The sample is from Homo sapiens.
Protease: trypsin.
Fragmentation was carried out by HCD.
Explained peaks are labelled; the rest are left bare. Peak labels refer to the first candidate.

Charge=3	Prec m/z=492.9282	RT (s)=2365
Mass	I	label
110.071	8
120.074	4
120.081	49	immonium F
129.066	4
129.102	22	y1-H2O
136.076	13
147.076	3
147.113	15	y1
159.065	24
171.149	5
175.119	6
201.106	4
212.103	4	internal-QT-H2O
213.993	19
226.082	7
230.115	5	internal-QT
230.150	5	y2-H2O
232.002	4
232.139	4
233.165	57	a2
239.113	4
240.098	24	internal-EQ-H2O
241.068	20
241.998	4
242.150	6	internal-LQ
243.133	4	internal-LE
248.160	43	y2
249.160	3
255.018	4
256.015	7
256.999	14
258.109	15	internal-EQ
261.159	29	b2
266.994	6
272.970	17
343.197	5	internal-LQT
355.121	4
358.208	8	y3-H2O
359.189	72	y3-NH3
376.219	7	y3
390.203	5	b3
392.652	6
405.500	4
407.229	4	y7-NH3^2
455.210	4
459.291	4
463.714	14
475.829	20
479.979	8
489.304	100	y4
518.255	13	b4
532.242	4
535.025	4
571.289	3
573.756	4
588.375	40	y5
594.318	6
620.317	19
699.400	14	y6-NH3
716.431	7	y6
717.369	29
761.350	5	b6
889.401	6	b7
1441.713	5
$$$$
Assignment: FLEQQ(+0.98)NQVLQTK
Conf.: low
Other contenders: FLEQQN(+0.98)QVLQTK (very low); FLEQ(+0.98)QNQVLQTK (very low)